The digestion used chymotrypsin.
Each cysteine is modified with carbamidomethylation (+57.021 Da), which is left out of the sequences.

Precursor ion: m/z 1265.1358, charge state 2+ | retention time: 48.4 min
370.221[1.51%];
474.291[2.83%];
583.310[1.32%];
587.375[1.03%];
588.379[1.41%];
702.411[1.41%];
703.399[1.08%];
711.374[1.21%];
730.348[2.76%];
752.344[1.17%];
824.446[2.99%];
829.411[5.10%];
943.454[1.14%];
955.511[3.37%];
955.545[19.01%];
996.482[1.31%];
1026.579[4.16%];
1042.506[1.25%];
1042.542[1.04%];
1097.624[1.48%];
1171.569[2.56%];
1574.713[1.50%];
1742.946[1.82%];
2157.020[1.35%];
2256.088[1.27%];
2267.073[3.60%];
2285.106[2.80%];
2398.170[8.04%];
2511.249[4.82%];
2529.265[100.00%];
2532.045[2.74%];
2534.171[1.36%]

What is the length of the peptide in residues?
A total of 24 residues.

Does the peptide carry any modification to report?
Yes, record oxidation on M12.

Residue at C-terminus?
That is leucine or isoleucine (L/I).

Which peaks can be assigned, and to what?
m/z 474.291: y4
m/z 587.375: y5 +L
m/z 702.411: y6 +D
m/z 955.545: y9 +PGV
m/z 1026.579: y10 +A
m/z 1097.624: y11 +A
m/z 370.221: b3 +RNV
m/z 730.348: b7
m/z 829.411: b8 +V
m/z 943.454: b9 +N
m/z 1042.542: b10 +V
m/z 1171.569: b11 +E
m/z 752.344: b14 2+ +M(ox)NA
m/z 1574.713: b15 +A
m/z 2157.020: b21
m/z 2285.106: b22 +Q
m/z 2398.170: b23 +L
m/z 2267.073: b22-H2O
m/z 2529.265: parent
m/z 583.310: internal-PGVDLT

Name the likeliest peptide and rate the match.
RNVSTGDVNVEM(ox)NAAPGVDLTQLL
Conf.: near certain
Could also be: none close